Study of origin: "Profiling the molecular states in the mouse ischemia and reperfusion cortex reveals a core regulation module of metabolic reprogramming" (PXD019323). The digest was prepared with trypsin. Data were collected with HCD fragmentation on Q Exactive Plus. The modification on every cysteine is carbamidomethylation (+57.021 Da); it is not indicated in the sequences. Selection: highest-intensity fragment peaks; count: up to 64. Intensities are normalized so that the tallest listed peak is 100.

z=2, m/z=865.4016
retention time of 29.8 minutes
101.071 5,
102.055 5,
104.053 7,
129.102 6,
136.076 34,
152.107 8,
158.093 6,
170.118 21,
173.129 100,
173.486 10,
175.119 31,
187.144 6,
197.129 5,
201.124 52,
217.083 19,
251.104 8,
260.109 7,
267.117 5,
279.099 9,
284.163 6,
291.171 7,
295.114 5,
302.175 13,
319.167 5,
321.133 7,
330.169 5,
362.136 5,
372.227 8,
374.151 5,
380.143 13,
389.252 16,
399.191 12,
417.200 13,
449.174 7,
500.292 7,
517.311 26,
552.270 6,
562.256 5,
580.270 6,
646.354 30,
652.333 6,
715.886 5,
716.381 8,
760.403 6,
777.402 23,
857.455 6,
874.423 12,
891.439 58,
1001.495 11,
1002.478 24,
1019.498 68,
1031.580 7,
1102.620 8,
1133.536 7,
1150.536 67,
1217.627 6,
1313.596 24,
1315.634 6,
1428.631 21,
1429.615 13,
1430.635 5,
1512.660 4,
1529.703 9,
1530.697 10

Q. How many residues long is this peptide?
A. Residue count: 13.

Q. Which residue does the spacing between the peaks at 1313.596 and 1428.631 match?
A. The spacing of 115.035 matches aspartate (D), whose residue mass is 115.027.

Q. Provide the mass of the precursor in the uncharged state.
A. Multiplying (m/z − 1.00728) by 2 gives a neutral mass of 1728.789 Da.

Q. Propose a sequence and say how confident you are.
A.
1. SLTDYMQNMEQK(hib)R (90%)

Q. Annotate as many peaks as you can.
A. {"175.12": "y1", "389.25": "y2", "517.31": "y3", "646.35": "y4", "777.40": "y5", "891.44": "y6", "1019.50": "y7", "1150.54": "y8", "1313.60": "y9", "1428.63": "y10", "201.12": "b2", "302.18": "b3", "417.20": "b4", "580.27": "b5", "158.09": "y1-NH3", "372.23": "y2-NH3", "1001.50": "y7-H2O", "1002.48": "y7-NH3", "1512.66": "y11-NH3", "284.16": "b3-H2O", "399.19": "b4-H2O", "562.26": "b5-H2O", "173.13": "a2", "552.27": "a5", "217.08": "int(TD)", "251.10": "int(DY-CO)", "260.11": "int(MQ)", "267.12": "int(YM-CO)", "279.10": "int(DY)", "295.11": "int(YM)", "330.17": "int(LTD)", "374.15": "int(MQN)", "101.07": "imm(Q)", "102.06": "imm(E)", "104.05": "imm(M)", "136.08": "imm(Y)"}

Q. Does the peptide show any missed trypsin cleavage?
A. It has none.

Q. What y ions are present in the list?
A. y1, y2, y3, y4, y5, y6, y7, y8, y9 and y10.

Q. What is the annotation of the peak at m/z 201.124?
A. That peak, m/z 201.124, is b2: the first 2 residues (SL), charge 1+.